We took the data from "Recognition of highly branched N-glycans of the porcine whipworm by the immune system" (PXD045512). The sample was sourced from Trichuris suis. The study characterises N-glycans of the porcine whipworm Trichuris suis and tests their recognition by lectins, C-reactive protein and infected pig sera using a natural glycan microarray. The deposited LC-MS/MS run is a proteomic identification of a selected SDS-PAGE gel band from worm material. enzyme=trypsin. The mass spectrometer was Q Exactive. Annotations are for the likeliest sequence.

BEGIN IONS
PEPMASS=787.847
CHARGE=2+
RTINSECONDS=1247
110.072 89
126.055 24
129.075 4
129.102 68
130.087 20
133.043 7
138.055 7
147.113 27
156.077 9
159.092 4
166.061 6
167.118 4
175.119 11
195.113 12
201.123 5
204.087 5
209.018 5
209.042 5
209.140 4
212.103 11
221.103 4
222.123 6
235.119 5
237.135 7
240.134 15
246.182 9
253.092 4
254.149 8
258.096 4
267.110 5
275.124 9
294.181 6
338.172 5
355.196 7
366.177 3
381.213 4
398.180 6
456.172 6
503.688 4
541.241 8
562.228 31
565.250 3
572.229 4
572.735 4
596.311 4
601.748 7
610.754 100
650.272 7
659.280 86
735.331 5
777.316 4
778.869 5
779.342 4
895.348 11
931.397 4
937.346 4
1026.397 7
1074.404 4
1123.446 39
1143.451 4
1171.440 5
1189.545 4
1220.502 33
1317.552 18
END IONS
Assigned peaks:
m/z 147.113: y1 +K
m/z 294.181: y2 +F
m/z 381.213: y3 +S
m/z 541.241: y4 +C[+57.0215]
m/z 735.331: y6 +GH
m/z 895.348: y7 +C[+57.0215]
m/z 1026.397: y8 +M
m/z 1123.446: y9 +P
m/z 562.228: y9 2+
m/z 1220.502: y10 +P
m/z 610.754: y10 2+
m/z 1317.552: y11 +P
m/z 659.280: y11 2+
m/z 355.196: b3 +EKP
m/z 129.102: y1-H2O
m/z 130.087: y1-NH3
m/z 601.748: y10-H2O 2+
m/z 650.272: y11-H2O 2+
m/z 240.134: b2-H2O
m/z 338.172: b3-NH3
m/z 779.342: parent-NH3 2+
m/z 167.118: int PP-CO
m/z 195.113: int PP
m/z 110.072: imm(H)
m/z 133.043: imm(C(cam))
Call: EKPPPMC[+57.0215]GHC[+57.0215]SFK (confidence 99%)
Modifications: carbamidomethylation on C7 and carbamidomethylation on C10
Calculated mass: 1573.6840 Da
Matched intensity: 73%
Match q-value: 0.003
Residues the ladder does not order: E1-K2, G8-H9